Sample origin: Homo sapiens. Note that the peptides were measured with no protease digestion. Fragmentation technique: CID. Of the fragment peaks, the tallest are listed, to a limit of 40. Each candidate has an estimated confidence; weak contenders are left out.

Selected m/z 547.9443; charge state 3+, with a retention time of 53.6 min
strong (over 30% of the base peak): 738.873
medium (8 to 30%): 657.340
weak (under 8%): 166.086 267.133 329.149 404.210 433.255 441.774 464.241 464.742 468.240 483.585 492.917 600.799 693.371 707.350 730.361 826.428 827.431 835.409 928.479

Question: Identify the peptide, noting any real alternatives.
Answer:
1. RYLPYNQQHLYF (99%)

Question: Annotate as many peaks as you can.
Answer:
166.086,y1
329.149,y2
404.210,b6^2
433.255,b3
468.240,b7^2
600.799,b9^2
657.340,b10^2
693.371,b5
707.350,y5
730.361,b11-NH3^2
738.873,b11^2
835.409,y6

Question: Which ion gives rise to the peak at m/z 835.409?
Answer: Identity of m/z 835.409: y6 - the last 6 residues (QQHLYF), charge 1+.

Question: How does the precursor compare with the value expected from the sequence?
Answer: With a calculated m/z of 547.9439, the error comes to +0.7 ppm.